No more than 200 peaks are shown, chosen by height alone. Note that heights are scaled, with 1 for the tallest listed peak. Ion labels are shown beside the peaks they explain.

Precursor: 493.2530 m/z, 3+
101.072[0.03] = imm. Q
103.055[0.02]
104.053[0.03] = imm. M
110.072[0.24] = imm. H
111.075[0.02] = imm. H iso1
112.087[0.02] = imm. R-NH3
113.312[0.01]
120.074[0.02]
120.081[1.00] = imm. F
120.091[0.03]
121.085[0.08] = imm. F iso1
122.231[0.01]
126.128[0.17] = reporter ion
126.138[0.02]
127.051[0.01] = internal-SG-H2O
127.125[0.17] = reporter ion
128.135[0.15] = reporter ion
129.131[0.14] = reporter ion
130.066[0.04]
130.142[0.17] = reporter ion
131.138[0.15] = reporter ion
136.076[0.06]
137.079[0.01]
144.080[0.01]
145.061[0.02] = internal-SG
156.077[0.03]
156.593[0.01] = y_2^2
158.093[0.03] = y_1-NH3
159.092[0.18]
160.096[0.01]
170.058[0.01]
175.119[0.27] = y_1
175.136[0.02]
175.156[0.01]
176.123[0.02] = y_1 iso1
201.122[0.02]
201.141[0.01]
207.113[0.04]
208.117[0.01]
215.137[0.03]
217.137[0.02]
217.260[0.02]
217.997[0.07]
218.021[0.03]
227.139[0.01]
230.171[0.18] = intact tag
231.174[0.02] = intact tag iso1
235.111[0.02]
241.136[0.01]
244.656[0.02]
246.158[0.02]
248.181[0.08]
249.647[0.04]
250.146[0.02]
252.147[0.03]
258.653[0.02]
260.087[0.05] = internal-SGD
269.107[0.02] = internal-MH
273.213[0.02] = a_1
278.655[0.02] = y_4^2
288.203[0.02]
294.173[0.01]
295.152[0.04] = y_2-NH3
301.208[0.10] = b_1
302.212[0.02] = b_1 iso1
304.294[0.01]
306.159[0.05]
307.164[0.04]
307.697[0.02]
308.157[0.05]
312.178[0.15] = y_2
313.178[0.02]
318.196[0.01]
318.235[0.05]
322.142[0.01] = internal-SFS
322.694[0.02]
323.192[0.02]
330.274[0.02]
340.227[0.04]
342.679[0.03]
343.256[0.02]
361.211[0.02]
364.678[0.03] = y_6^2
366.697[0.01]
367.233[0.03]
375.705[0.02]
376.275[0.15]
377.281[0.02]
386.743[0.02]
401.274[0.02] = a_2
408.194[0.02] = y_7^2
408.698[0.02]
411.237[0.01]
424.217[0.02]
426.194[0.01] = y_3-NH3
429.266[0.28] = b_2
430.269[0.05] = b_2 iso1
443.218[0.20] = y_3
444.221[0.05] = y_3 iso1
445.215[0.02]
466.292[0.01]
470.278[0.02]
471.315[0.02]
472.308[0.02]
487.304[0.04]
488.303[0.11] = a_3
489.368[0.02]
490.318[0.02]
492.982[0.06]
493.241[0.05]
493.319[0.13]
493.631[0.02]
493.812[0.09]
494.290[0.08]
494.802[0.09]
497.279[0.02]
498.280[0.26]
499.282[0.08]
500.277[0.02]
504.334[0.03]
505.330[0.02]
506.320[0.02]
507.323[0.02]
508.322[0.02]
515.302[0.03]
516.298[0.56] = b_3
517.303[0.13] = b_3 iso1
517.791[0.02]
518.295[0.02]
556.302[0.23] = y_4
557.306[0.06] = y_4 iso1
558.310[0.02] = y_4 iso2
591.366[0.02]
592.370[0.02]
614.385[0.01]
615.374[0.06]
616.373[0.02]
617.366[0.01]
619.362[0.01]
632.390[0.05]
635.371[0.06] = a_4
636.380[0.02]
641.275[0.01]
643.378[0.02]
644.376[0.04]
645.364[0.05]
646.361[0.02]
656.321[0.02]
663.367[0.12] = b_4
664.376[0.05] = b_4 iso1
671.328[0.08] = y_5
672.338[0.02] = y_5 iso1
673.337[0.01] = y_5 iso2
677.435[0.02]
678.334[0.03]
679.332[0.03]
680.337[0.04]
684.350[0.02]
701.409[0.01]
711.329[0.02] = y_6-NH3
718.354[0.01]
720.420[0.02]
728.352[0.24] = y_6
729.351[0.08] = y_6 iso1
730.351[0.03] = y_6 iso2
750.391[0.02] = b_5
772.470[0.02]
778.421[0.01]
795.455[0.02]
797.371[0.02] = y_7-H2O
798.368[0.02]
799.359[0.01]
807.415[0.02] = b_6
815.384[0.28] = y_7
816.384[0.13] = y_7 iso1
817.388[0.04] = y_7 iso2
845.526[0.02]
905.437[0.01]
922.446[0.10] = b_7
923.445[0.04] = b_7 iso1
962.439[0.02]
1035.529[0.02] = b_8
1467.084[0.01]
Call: (+229.16)-AQSFSGDLMHR (99%)
Modified residues: a TMT 6/10/11-plex tag on the N-terminus | Error: +1.7 ppm | Explained intensity: 64% | Bond coverage: 10 of 10 | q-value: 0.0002 | Species: Rattus norvegicus | Order taken from the database: none

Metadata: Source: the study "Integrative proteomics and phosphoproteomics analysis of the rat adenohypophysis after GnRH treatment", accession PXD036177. Sample organism: Rattus norvegicus. Sample details: material: adenohypophysis; multiplexed conditions: negative control and GnRH (gonadorelin) treated. Digestion enzyme: trypsin. Peptides were fragmented with HCD and the spectra were recorded on Q Exactive HF.